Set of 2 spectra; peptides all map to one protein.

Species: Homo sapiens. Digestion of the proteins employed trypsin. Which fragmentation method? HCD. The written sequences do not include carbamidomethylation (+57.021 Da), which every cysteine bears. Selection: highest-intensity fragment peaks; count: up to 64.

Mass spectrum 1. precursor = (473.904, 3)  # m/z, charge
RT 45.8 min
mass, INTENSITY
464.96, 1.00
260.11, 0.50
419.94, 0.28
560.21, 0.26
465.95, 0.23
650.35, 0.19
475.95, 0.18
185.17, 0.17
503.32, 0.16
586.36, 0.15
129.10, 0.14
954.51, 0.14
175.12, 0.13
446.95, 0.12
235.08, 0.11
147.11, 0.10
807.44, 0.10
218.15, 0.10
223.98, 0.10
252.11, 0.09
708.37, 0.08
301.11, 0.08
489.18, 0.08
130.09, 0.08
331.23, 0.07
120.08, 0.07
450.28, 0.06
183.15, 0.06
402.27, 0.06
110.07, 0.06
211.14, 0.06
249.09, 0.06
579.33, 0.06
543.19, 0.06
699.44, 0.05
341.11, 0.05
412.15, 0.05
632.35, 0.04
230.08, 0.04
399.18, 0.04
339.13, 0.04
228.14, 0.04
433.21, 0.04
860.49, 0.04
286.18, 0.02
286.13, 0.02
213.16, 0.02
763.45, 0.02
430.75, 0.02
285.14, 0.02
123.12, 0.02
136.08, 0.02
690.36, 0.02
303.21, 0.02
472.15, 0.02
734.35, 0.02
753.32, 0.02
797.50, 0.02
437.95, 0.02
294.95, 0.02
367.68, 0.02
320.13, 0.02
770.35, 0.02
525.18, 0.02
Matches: {"MQDNAPLM[+15.9949]TALAK": "99%"}
Ions assigned: 147.11 [y1]; 218.15 [y2]; 331.23 [y3]; 402.27 [y4]; 503.32 [y5]; 650.35 [y6]; 763.45 [y7]; 860.49 [y8]; 430.75 [y8^2+]; 489.18 [b4]; 560.21 [b5]; 770.35 [b7]; 129.10 [y1-H2O]; 130.09 [y1-NH3]; 586.36 [y6-CH4SO]; 632.35 [y6-H2O]; 699.44 [y7-CH4SO]; 472.15 [b4-NH3]; 543.19 [b5-NH3]; 753.32 [b7-NH3]; 286.18 [int(TAL)]; 301.11 [int(DNA)]; 320.13 [int(M[+15.9949]TA)]; 433.21 [int(LM[+15.9949]TA)]

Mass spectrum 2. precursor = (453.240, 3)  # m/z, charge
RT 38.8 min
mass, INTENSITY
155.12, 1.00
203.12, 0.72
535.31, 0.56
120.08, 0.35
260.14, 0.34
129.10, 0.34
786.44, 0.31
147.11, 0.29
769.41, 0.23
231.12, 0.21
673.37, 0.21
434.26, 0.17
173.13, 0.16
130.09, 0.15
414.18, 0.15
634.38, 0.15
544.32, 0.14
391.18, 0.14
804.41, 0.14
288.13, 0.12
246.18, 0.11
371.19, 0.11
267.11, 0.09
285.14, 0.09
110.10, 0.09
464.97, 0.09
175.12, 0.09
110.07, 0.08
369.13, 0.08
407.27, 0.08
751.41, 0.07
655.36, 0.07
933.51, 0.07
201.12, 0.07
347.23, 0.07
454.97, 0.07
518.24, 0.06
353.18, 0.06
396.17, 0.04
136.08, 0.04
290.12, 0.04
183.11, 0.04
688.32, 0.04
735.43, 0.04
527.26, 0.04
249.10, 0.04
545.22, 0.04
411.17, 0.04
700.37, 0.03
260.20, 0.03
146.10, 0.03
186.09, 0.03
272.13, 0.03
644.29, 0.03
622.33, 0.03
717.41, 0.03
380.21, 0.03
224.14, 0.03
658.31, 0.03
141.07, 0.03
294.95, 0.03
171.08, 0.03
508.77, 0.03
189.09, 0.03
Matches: {"VMGTFSTVTSTVK": "99%"}
Ions assigned: 147.11 [y1]; 246.18 [y2]; 347.23 [y3]; 434.26 [y4]; 535.31 [y5]; 634.38 [y6]; 735.43 [y7]; 231.12 [b2]; 288.13 [b3]; 129.10 [y1-H2O]; 130.09 [y1-NH3]; 717.41 [y7-H2O]; 518.24 [b5-H2O]; 203.12 [a2]; 260.14 [a3]; 171.08 [int(ST-H2O)]; 173.13 [int(TV-CO)]; 183.11 [int(TV-H2O)]; 189.09 [int(ST)]; 201.12 [int(TV)]; 290.12 [int(MGT)]; 120.08 [imm. F]

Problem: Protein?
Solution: Signal recognition particle receptor subunit alpha (SRPRA, P08240).

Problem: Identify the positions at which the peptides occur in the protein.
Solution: VMGTFSTVTSTVK (374-386), MQDNAPLMTALAK (525-537).

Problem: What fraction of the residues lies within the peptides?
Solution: Of the 638 residues in the protein, the peptides cover 26, or 4%.